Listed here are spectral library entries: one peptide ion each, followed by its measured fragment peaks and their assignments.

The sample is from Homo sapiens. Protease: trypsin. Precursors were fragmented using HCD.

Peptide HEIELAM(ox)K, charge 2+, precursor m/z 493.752
110.072 0.60 [imm. H]
110.079 0.03
122.082 0.05
129.103 0.20 [y1-H2O]
130.086 0.09 [y1-NH3]
147.113 0.12 [y1]
212.139 0.03
221.103 0.09
230.149 0.10 [y2-CH4SO]
239.114 0.17 [a2]
243.134 0.03 [internal-EI]
249.098 0.10 [b2-H2O]
267.109 0.46 [b2]
294.148 0.20 [y2]
301.187 0.09 [y3-CH4SO]
356.215 0.03 [internal-IEL]
362.183 0.10 [b3-H2O]
365.185 0.09 [y3]
380.193 0.13 [b3]
414.271 0.03 [y4-CH4SO]
453.250 0.02
461.754 1.00 [precursor-CH4SO^2]
478.270 0.09 [y4]
479.746 0.02
509.235 0.18 [b4]
525.297 0.03
543.314 0.03 [y5-CH4SO]
594.326 0.04 [a5]
607.307 0.04 [y5]
622.322 0.24 [b5]
656.397 0.28 [y6-CH4SO]
657.412 0.03
665.365 0.04 [a6]
675.345 0.04 [b6-H2O]
693.358 0.31 [b6]
698.327 0.02
720.399 0.24 [y6]
776.399 0.03 [b7-CH4SO]
785.445 0.25 [y7-CH4SO]
849.436 0.12 [y7]
Match probability: 99%

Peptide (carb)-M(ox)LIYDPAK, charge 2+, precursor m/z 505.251
120.080 0.11
129.102 0.27 [y1-H2O]
130.086 0.13 [y1-NH3]
136.075 0.12 [imm. Y]
145.060 0.18
147.112 0.32 [y1]
163.053 0.07 [a1]
169.096 0.09 [internal-PA]
173.055 0.31
173.091 0.06
175.118 0.10
183.112 0.09
191.048 0.41 [b1]
199.180 0.08
201.086 0.10
201.123 0.12 [y2-NH3]
218.149 0.11 [y2]
240.133 0.06 [b2-CH4SO]
259.110 0.76
276.165 0.06
287.105 0.07
304.131 0.12 [b2]
308.195 0.06
315.201 1.00 [y3]
347.227 0.09
372.193 0.42
391.197 0.10
430.227 0.13 [y4]
498.340 0.06
510.290 0.14
537.302 0.14
593.290 0.52 [y5]
623.373 0.09
627.381 0.09
698.416 0.14
706.372 0.15 [y6]
738.401 0.19
811.496 0.10
819.457 0.22 [y7]
837.467 0.14
Match probability: 99%

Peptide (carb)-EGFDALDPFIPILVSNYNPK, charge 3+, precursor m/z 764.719
120.081 0.72 [imm. F]
129.102 0.41 [y1-H2O]
133.086 0.08
145.060 0.24 [a1]
147.112 0.10 [y1]
157.097 0.27
173.055 0.51 [b1]
175.118 0.20
183.149 0.36 [internal-IP-CO]
201.123 0.21
211.143 0.29 [internal-IP]
230.076 0.24 [b2]
239.127 0.08
243.134 0.07
244.164 0.22 [y2]
245.128 0.32 [internal-PF]
267.194 0.09
295.189 0.23
301.151 0.07 [internal-VSN]
320.122 0.19 [internal-GFD]
324.227 0.29 [internal-IPI]
349.147 0.09 [a3]
358.209 0.21 [y3]
360.153 0.26 [internal-DPF]
391.156 0.08
449.163 0.08
492.171 0.10 [b4]
563.209 0.26 [b5]
573.324 0.20
722.350 0.40 [y6]
746.415 0.07
821.415 0.43 [y7]
844.477 0.19
934.491 0.47 [y8]
958.525 0.11 [y17^2]
1058.618 0.08
1144.630 1.00 [y10]
1227.702 0.08
1265.208 0.07
1867.215 0.07
Match probability: 99%